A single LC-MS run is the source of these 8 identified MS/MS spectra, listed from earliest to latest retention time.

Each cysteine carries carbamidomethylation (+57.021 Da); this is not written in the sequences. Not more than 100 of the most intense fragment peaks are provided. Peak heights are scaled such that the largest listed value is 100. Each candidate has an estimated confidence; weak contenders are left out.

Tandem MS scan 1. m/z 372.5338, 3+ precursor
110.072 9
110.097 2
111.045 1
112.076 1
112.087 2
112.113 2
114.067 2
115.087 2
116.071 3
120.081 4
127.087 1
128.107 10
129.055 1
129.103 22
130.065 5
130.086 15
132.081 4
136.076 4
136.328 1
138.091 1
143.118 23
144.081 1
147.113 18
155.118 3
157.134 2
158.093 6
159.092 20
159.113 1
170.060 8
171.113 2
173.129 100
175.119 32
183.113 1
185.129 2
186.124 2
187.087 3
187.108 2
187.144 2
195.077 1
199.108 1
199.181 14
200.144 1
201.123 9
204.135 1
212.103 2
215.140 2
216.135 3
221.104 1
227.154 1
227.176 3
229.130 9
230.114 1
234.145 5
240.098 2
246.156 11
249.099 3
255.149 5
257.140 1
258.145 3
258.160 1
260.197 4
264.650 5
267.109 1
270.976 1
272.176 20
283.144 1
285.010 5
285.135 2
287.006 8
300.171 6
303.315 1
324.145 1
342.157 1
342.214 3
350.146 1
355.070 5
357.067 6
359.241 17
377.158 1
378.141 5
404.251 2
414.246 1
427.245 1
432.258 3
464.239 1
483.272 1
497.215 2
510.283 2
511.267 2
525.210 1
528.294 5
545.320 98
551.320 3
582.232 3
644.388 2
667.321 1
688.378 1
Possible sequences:
- GIQEHFGLSK - 0.90
Chemical formula: C50H78N14O15 | Cleavages seen: 6 of 9 | From protein: N-acetylgalactosamine kinase (Galk2, Q68FH4) | Species: Mus musculus | Neutral mass: 1114.580 Da
Peaks accounted for: 147.113 [y1 +K] | 234.145 [y2 +S] | 404.251 [y4 +GL] | 551.320 [y5 +F] | 688.378 [y6 +H] | 171.113 [b2 +GI] | 283.144 [b5++ +QEH] | 129.103 [y1-H2O] | 130.086 [y1-NH3] | 216.135 [y2-H2O] | 464.239 [y8-H2O++] | 143.118 [a2] | 110.072 [Imm-H] | 120.081 [Imm-F]

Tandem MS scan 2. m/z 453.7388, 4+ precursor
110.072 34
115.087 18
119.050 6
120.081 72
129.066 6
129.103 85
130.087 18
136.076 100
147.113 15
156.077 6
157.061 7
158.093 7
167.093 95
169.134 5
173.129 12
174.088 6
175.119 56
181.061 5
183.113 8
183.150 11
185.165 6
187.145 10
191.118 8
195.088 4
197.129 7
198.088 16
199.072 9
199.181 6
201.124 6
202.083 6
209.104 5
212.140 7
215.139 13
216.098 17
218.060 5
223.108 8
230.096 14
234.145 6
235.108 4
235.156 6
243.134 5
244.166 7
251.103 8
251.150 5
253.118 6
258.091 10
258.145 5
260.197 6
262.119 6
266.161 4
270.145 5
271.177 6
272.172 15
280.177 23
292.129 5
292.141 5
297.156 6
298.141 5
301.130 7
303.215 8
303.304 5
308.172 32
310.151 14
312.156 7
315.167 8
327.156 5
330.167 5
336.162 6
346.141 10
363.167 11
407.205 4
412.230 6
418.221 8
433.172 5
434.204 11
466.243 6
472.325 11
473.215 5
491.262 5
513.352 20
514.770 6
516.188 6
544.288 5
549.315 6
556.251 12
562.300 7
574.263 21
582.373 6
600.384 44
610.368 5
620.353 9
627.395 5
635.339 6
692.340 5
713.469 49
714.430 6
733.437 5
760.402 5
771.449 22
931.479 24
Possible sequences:
- TAHYTPLPCGSNPLKR - 0.99
Chemical formula: C79H126N24O23S | Cleavages seen: 12 of 15 | From protein: H/ACA ribonucleoprotein complex subunit DKC1 (Dkc1, Q9ESX5) | Species: Mus musculus | Neutral mass: 1810.926 Da
Peaks accounted for: 175.119 [y1 +R] | 303.215 [y2 +K] | 513.352 [y4 +PL] | 627.395 [y5 +N] | 714.430 [y6 +S] | 771.449 [y7 +G] | 931.479 [y8 +C] | 466.243 [y8++] | 514.770 [y9++ +P] | 310.151 [b3 +TAH] | 473.215 [b4 +Y] | 574.263 [b5 +T] | 336.162 [b6++ +P] | 158.093 [y1-NH3] | 610.368 [y5-NH3] | 292.141 [b3-H2O] | 556.251 [b5-H2O] | 327.156 [b6-H2O++] | 516.188 [internal PCGSN] | 110.072 [Imm-H] | 136.076 [Imm-Y]

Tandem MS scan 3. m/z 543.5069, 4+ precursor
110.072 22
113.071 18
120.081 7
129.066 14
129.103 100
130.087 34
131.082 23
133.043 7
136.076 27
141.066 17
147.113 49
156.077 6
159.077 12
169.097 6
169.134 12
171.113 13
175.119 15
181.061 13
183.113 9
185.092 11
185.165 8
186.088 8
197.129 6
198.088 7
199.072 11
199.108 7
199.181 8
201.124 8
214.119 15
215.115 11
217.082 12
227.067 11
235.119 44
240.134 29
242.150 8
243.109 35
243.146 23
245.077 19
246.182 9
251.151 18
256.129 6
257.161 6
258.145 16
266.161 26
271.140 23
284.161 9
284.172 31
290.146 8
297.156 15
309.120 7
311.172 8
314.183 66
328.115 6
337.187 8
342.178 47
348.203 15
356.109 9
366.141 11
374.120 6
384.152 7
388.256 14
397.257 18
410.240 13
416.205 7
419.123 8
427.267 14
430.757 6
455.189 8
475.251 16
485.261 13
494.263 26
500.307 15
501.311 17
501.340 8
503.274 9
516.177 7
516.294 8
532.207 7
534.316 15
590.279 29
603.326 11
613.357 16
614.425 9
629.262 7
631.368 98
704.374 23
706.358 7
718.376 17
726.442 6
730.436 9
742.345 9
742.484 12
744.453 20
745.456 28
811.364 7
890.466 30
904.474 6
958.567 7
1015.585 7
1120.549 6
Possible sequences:
- GTEDEVEKYSESVKDAQEK - 0.90
Chemical formula: C90H143N23O39 | Cleavages seen: 8 of 18 | From protein: Tropomyosin beta chain (Tpm2, P58774) | Species: Mus musculus | Neutral mass: 2169.998 Da
Peaks accounted for: 147.113 [y1 +K] | 475.251 [y4 +AQE] | 590.279 [y5 +D] | 718.376 [y6 +K] | 904.474 [y8 +SV] | 1120.549 [y10 +SE] | 706.358 [y12++ +KY] | 159.077 [b2 +GT] | 129.103 [y1-H2O] | 130.087 [y1-NH3] | 258.145 [y2-H2O] | 141.066 [b2-H2O] | 131.082 [a2] | 136.076 [Imm-Y]

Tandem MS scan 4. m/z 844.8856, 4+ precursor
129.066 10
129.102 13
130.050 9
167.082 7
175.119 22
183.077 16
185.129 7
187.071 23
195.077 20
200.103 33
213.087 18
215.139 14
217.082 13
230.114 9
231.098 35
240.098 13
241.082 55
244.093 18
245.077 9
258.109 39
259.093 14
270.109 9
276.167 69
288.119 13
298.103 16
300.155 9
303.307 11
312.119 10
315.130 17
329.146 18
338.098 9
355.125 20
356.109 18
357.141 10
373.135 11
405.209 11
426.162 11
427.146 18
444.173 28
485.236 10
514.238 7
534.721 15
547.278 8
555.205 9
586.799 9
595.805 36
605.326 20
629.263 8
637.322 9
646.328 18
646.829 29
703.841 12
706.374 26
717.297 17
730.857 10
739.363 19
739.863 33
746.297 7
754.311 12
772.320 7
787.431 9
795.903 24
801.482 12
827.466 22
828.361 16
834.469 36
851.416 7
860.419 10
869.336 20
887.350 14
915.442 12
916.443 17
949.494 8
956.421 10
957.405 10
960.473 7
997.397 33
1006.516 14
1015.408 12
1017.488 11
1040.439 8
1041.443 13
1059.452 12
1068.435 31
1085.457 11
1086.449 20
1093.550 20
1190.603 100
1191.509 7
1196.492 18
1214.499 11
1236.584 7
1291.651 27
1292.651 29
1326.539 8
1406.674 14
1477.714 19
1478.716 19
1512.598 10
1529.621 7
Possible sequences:
- EEGGENRDQAQEDAQEIADTPSGDKTSLETR - 0.99
Chemical formula: C133H214N42O61 | Cleavages seen: 24 of 30 | From protein: Annexin (Anxa6, F8WIT2) | Species: Mus musculus | Neutral mass: 3375.513 Da
Peaks accounted for: 175.119 [y1 +R] | 276.167 [y2 +T] | 405.209 [y3 +E] | 605.326 [y5 +SL] | 706.374 [y6 +T] | 834.469 [y7 +K] | 949.494 [y8 +D] | 1006.516 [y9 +G] | 1093.550 [y10 +S] | 547.278 [y10++] | 1190.603 [y11 +P] | 595.805 [y11++] | 1291.651 [y12 +T] | 646.328 [y12++] | 1406.674 [y13 +D] | 703.841 [y13++] | 1477.714 [y14 +A] | 739.363 [y14++] | 795.903 [y15++ +I] | 860.419 [y16++ +E] | 1017.488 [y19++ +DAQ] | 259.093 [b2 +EE] | 373.135 [b4 +GG] | 772.320 [b7 +ENR] | 887.350 [b8 +D] | 1015.408 [b9 +Q] | 1086.449 [b10 +A] | 1214.499 [b11 +Q] | 1529.621 [b14 +EDA] | 586.799 [y11-H2O++] | 637.322 [y12-H2O++] | 851.416 [y16-H2O++] | 915.442 [y17-H2O++] | 1236.584 [y23-H2O++] | 241.082 [b2-H2O] | 298.103 [b3-H2O] | 355.125 [b4-H2O] | 754.311 [b7-H2O] | 869.336 [b8-H2O] | 997.397 [b9-H2O] | 1068.435 [b10-H2O] | 534.721 [b10-H2O++] | 1196.492 [b11-H2O] | 1512.598 [b14-NH3] | 231.098 [a2] | 288.119 [a3] | 185.129 [internal IA] | 187.071 [internal EG] | 200.103 [internal QA] | 217.082 [internal DT] | 230.114 [internal QE-CO] | 240.098 [internal QE-H2O] | 244.093 [internal EN] | 245.077 [internal ED] | 258.109 [internal QE] | 300.155 [internal IAD] | 315.130 [internal DQA] | 329.146 [internal AQE] | 357.141 [internal PSGD] | 444.173 [internal AQED] | 485.236 [internal PSGDK] | 514.238 [internal NRDQ] | 646.829 [y12++ isotope] | 739.863 [y14++ isotope] | 1292.651 [y12 isotope] | 1478.716 [y14 isotope]

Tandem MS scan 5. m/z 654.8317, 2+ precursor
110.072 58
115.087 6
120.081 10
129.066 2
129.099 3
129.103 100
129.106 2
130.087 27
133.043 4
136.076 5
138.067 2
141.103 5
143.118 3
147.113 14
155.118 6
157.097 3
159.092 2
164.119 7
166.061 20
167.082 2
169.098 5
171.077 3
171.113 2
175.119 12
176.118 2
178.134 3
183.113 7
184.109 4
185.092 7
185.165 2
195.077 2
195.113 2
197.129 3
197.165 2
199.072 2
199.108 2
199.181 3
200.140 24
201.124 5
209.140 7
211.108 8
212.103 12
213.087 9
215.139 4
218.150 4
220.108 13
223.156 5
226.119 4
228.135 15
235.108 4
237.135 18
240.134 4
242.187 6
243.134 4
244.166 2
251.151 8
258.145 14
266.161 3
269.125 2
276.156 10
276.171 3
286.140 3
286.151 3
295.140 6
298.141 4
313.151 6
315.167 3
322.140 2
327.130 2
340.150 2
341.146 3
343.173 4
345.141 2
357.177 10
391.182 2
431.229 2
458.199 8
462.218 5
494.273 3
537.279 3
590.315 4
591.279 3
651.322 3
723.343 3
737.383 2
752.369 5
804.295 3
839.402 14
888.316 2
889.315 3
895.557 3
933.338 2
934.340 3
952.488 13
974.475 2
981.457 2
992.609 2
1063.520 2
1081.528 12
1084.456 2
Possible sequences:
- NLELSTNSFQR - 0.99
Chemical formula: C55H89N17O20 | Cleavages seen: 7 of 10 | From protein: Lebercilin (Lca5, Q80ST9) | Species: Mus musculus | Neutral mass: 1307.649 Da
Peaks accounted for: 175.119 [y1 +R] | 537.279 [y4 +SFQ] | 651.322 [y5 +N] | 752.369 [y6 +T] | 839.402 [y7 +S] | 952.488 [y8 +L] | 1081.528 [y9 +E] | 228.135 [b2 +NL] | 357.177 [b3 +E] | 286.151 [y2-NH3] | 1063.520 [y9-H2O] | 211.108 [b2-NH3] | 340.150 [b3-NH3] | 200.140 [a2] | 120.081 [Imm-F]

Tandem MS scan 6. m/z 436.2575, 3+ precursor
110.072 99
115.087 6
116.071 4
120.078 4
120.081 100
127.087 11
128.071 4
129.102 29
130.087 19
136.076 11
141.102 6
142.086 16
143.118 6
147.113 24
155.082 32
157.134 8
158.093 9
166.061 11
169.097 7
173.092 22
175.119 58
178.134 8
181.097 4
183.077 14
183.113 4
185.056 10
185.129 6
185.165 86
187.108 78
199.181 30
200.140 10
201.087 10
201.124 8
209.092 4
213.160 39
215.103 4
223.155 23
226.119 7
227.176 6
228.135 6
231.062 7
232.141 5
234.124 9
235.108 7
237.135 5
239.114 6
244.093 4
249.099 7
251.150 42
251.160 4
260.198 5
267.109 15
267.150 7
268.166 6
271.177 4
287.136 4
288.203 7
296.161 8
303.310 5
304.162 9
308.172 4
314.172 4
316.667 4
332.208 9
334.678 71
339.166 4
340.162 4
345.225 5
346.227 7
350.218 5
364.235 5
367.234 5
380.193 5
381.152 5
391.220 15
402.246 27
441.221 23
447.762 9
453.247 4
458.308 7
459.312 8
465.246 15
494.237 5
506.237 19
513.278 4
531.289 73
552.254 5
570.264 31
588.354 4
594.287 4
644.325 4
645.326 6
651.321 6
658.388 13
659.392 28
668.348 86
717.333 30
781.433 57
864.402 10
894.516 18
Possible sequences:
- EALVILHENIR - 0.99
Chemical formula: C58H99N17O17 | Cleavages seen: 9 of 10 | From protein: Medium-chain acyl-CoA ligase ACSF2, mitochondrial (Acsf2, Q8VCW8) | Species: Mus musculus | Neutral mass: 1305.751 Da
Peaks accounted for: 175.119 [y1 +R] | 288.203 [y2 +I] | 402.246 [y3 +N] | 531.289 [y4 +E] | 668.348 [y5 +H] | 334.678 [y5++] | 781.433 [y6 +L] | 391.220 [y6++] | 894.516 [y7 +I] | 447.762 [y7++] | 201.087 [b2 +EA] | 314.172 [b3 +L] | 158.093 [y1-NH3] | 271.177 [y2-NH3] | 513.278 [y4-H2O] | 651.321 [y5-NH3] | 183.077 [b2-H2O] | 296.161 [b3-H2O] | 173.092 [a2] | 364.235 [internal ILH] | 380.193 [internal LHE] | 381.152 [internal HEN] | 494.237 [internal LHEN] | 110.072 [Imm-H]
Further peaks fit a co-eluting peptide: DVDDFFEHER/3 at m/z 436.86, with 215.103 [b2] | 304.162 [y2] | 441.221 [y3] | 570.264 [y4] | 717.333 [y5] | 864.402 [y6]

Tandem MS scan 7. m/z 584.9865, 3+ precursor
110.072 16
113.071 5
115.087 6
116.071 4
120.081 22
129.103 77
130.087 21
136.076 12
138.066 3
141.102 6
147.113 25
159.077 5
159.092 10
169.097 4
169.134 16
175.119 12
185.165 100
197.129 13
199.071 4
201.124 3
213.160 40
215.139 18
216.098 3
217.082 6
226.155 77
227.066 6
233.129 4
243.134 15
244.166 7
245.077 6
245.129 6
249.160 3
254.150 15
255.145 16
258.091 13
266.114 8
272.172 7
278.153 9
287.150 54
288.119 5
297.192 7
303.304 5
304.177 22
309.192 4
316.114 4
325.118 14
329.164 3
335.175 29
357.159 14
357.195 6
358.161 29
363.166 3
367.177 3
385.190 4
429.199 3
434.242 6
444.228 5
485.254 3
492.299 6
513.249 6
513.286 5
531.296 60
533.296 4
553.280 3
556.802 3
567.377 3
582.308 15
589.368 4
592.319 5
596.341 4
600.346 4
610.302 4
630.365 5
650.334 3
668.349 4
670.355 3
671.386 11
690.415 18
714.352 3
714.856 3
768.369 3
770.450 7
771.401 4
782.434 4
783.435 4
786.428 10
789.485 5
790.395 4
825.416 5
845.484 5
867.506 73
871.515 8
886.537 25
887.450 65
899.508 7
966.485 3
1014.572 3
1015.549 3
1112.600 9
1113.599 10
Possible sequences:
- LVIEDAPKPCVPVGMK - 0.99
Chemical formula: C78H133N19O22S2 | Cleavages seen: 13 of 15 | From protein: Ankyrin-3 (Ank3, G5E8K5) | Species: Mus musculus | Neutral mass: 1751.938 Da
Peaks accounted for: 147.113 [y1 +K] | 278.153 [y2 +M] | 335.175 [y3 +G] | 434.242 [y4 +V] | 531.296 [y5 +P] | 630.365 [y6 +V] | 790.395 [y7 +C] | 887.450 [y8 +P] | 444.228 [y8++] | 1015.549 [y9 +K] | 1112.600 [y10 +P] | 556.802 [y10++] | 592.319 [y11++ +A] | 714.352 [y13++ +ED] | 213.160 [b2 +LV] | 129.103 [y1-H2O] | 130.087 [y1-NH3] | 185.165 [a2] | 254.150 [internal PVG] | 297.192 [internal APK] | 316.114 [internal EDA] | 357.159 [internal PCV] | 358.161 [internal IED] | 385.190 [internal PVGM] | 429.199 [internal IEDA] | 485.254 [internal KPCV] | 553.280 [internal PCVPV] | 582.308 [internal PKPCV] | 610.302 [internal PCVPVG] | 714.856 [y13++ isotope] | 1113.599 [y10 isotope]

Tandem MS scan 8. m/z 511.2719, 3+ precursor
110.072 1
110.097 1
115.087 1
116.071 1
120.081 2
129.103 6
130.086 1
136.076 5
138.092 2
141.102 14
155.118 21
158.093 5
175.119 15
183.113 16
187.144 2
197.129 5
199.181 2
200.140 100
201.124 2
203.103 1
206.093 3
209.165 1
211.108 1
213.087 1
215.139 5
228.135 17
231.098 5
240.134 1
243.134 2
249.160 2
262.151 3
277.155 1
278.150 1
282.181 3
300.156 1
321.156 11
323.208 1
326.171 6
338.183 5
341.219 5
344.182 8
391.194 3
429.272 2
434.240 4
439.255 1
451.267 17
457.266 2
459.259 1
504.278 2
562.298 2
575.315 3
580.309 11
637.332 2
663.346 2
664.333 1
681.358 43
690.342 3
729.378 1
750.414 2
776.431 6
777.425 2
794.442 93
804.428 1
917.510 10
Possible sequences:
- KTLQEEIDALESR - 0.90
Chemical formula: C64H110N18O25 | Cleavages seen: 7 of 12 | From protein: Prefoldin subunit 4 (Pfdn4, Q3UWL8) | Species: Mus musculus | Neutral mass: 1530.794 Da
Peaks accounted for: 175.119 [y1 +R] | 262.151 [y2 +S] | 391.194 [y3 +E] | 504.278 [y4 +L] | 575.315 [y5 +A] | 690.342 [y6 +D] | 729.378 [b6] | 158.093 [y1-NH3] | 562.298 [b10-H2O++]

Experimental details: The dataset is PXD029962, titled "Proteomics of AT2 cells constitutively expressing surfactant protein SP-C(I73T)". Taxon: Mus musculus. Conditions of this sample: strain: C57BL/6J; material: isolated lung alveolar type 2 cells; genotype: Sftpc I73T knock-in (I73T/CreERT). The digesting enzyme was trypsin. These are HCD spectra acquired on Q Exactive HF.